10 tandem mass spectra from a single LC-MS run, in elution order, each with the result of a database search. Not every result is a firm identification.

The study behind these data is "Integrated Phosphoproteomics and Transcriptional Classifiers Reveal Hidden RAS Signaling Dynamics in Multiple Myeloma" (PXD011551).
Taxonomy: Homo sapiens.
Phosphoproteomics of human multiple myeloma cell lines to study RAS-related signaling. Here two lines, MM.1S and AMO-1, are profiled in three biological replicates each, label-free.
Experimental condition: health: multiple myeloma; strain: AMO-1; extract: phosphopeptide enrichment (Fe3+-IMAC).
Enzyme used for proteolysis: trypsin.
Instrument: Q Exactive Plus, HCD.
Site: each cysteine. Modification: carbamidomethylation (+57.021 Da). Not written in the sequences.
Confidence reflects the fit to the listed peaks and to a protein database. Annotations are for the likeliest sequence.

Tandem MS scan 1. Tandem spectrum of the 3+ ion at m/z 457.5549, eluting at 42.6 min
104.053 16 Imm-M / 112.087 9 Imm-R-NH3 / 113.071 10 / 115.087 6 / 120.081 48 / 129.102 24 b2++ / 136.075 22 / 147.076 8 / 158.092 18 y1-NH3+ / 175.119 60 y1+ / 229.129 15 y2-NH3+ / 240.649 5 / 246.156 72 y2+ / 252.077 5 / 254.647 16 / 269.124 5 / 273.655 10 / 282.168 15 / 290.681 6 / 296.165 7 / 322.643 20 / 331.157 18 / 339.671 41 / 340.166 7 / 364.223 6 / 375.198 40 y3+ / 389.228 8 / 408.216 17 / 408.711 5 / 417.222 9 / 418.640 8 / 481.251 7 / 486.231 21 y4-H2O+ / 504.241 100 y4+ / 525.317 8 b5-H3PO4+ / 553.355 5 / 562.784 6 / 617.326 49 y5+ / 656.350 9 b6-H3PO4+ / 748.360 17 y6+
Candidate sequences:
- KKS(ph)AQMLEEAR (99%)
Mass error: +0.3 ppm
Matched intensity: 59%
Bonds covered: 7 of 10
Protein match: ELKS/Rab6-interacting/CAST family member 1 (ERC1, Q8IUD2)

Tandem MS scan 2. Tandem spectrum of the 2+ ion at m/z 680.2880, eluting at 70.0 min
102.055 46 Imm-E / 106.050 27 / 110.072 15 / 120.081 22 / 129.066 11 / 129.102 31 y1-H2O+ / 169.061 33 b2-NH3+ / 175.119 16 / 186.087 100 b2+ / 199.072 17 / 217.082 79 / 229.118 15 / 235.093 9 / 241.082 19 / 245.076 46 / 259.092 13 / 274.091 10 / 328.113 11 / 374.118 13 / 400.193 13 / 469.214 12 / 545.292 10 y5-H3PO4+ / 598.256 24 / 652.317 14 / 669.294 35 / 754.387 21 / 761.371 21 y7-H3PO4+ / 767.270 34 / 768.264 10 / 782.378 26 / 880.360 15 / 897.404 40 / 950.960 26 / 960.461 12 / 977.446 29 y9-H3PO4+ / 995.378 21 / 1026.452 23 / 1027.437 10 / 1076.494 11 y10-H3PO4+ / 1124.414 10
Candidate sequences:
- GQVSESEDSIT(ph)K (45%)
- GQVSESEDS(ph)ITK (30%)
- GQVSES(ph)EDSITK (10%)
These differ only in where the modification sits.
Protein match: Chromosome-associated kinesin KIF4A (KIF4A, O95239)

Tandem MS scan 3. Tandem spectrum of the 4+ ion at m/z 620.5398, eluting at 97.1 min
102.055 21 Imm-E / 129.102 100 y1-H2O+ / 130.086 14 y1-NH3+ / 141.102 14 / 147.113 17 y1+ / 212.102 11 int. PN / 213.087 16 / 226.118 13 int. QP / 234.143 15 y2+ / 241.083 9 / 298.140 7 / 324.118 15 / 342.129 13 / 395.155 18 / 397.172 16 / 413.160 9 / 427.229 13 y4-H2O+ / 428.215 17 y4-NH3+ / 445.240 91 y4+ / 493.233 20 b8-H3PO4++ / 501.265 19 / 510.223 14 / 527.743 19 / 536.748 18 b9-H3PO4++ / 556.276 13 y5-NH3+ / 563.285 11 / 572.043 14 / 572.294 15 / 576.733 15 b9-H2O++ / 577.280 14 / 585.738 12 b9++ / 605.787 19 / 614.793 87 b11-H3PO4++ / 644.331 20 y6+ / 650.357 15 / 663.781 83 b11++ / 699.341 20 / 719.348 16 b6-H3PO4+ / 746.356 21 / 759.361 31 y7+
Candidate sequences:
- RQLS(ph)HDHESVGPPSLDAQPNSK (85%)
Mass error: +0.5 ppm
Matched intensity: 68%
Bonds covered: 7 of 21
Protein match: Rho GTPase-activating protein 21 (ARHGAP21, Q5T5U3)

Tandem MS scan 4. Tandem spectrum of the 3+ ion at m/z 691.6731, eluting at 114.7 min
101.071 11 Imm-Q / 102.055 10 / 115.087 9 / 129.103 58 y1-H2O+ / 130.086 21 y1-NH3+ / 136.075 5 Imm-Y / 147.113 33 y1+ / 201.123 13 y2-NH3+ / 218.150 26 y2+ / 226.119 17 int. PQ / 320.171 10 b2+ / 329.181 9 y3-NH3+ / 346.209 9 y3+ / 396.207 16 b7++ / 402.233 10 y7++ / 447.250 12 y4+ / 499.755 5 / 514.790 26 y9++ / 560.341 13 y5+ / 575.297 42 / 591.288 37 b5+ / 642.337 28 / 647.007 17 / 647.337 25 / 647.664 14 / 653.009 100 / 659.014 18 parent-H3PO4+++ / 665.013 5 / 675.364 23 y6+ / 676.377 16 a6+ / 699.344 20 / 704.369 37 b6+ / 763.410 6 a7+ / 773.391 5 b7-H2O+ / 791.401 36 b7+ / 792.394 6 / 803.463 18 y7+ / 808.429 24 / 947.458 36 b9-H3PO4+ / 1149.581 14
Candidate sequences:
- RYPSSISSS(ph)PQKDLTQAK (75%)
- RYPSSISS(ph)SPQKDLTQAK (20%)
These differ only in where the modification sits.
Protein match: Ubiquitin-associated protein 2-like (UBAP2L, Q14157)

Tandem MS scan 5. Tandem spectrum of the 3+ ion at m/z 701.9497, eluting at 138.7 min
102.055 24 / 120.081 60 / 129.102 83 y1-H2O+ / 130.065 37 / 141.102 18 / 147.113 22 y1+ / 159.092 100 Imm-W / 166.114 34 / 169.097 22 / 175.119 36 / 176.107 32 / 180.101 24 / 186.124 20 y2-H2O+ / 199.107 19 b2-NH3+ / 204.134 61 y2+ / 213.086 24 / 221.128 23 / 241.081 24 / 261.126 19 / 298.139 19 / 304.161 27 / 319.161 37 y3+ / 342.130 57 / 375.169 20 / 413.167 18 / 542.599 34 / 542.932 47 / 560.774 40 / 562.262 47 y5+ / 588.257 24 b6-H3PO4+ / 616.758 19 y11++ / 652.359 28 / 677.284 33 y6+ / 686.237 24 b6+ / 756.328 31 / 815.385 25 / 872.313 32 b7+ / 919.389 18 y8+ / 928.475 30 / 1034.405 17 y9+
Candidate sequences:
- KSS(ph)TSDWPTDNQDGWDGK (35%)
- KSSTS(ph)DWPTDNQDGWDGK (25%)
- KS(ph)STSDWPTDNQDGWDGK (20%)
- KSST(ph)SDWPTDNQDGWDGK (15%)
These differ only in where the modification sits.
Protein match: Histone acetyltransferase KAT6A (KAT6A, Q92794)

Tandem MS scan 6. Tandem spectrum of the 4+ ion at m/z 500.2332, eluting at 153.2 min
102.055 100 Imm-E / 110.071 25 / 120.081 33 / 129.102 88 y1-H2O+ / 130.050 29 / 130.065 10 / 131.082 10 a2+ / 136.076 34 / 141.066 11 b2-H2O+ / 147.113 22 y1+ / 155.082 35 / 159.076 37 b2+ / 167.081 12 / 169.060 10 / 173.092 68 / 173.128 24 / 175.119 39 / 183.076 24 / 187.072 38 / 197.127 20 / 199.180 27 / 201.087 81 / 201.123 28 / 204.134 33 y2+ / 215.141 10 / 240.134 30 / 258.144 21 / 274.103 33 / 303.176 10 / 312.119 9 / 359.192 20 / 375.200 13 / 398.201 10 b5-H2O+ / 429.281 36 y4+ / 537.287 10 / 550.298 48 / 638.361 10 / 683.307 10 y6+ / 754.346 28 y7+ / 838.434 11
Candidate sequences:
- ASLGSLEGEAEAEASS(ph)PKGK (70%)
- ASLGSLEGEAEAEAS(ph)SPKGK (15%)
These differ only in where the modification sits.
Protein match: Neuroblast differentiation-associated protein AHNAK (AHNAK, Q09666)

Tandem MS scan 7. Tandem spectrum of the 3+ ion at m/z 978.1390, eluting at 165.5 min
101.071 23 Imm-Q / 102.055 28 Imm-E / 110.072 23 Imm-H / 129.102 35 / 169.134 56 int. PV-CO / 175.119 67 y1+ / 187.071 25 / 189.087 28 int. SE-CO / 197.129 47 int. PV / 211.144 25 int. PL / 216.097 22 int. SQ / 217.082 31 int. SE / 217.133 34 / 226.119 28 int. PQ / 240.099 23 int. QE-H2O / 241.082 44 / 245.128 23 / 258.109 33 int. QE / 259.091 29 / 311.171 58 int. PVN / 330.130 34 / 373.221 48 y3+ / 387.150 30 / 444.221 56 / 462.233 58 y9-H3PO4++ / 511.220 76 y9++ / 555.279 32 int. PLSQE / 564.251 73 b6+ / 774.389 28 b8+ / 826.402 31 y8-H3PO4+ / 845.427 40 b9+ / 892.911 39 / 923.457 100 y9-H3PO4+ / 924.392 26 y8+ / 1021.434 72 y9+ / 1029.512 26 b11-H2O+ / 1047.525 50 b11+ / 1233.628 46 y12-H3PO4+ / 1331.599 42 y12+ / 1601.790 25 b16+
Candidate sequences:
- HGGSPQPLATTPLSQEPVNPPSEAS(ph)PTR (80%)
- HGGSPQPLATTPLSQEPVNPPS(ph)EASPTR (10%)
These differ only in where the modification sits.
Protein match: Serine/arginine repetitive matrix protein 2 (SRRM2, Q9UQ35)

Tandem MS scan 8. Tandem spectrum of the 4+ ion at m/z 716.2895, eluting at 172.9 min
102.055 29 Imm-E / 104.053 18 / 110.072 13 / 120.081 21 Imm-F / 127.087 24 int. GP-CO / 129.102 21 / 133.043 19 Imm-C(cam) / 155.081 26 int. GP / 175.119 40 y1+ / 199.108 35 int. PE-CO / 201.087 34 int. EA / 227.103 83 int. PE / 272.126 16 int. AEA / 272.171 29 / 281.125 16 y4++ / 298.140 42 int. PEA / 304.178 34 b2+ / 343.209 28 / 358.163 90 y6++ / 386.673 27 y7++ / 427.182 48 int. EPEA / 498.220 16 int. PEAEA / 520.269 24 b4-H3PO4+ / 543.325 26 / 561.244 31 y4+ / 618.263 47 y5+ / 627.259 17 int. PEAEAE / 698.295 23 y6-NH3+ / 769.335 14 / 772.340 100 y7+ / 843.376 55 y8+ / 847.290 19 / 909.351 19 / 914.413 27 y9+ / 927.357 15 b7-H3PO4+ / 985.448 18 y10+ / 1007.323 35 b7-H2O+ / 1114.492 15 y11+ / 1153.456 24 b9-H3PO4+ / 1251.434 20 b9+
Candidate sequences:
- RFS(ph)FCCSPEPEAEAEAAAGPGPCER (80%)
- RFSFCCS(ph)PEPEAEAEAAAGPGPCER (20%)
These differ only in where the modification sits.
Protein match: Sequestosome-1 (SQSTM1, Q13501)

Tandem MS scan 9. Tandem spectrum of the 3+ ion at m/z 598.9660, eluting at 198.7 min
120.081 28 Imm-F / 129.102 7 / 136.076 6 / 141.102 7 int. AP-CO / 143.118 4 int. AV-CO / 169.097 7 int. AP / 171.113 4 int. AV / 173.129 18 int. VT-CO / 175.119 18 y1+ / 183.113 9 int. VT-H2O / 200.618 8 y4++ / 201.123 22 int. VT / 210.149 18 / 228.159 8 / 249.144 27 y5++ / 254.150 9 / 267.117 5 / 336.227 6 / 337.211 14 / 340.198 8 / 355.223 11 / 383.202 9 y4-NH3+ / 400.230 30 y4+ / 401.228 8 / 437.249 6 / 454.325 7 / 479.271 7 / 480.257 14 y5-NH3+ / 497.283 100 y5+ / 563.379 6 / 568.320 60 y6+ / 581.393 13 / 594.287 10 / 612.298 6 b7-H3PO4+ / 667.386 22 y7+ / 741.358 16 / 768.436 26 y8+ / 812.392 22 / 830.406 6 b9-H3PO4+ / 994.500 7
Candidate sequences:
- SSGPTS(ph)LFAVTVAPPGAR (25%)
- S(ph)SGPTSLFAVTVAPPGAR (25%)
- SS(ph)GPTSLFAVTVAPPGAR (25%)
- SSGPT(ph)SLFAVTVAPPGAR (10%)
These differ only in where the modification sits.
Protein match: Heterogeneous nuclear ribonucleoprotein U (HNRNPU, Q00839)

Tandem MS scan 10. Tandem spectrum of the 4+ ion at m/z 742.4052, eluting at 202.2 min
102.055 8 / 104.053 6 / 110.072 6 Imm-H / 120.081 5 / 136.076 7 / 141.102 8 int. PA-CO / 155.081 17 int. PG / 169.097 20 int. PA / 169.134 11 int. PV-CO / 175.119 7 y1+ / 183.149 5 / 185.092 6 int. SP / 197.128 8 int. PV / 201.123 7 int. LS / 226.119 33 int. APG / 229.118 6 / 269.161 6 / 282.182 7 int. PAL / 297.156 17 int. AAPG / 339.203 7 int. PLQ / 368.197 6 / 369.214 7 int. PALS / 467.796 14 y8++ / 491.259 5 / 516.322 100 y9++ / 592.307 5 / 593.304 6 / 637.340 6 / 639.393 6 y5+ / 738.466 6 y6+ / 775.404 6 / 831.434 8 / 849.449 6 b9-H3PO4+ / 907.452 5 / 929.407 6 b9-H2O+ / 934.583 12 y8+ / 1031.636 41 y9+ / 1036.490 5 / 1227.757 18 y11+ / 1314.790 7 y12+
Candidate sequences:
- TS(ph)PLQTPAAPGAAAGPALSPVPPVVHLTLR (55%)
- TSPLQT(ph)PAAPGAAAGPALSPVPPVVHLTLR (25%)
These differ only in where the modification sits.
Protein match: Apoptosis regulator Bcl-2 (BCL2, P10415)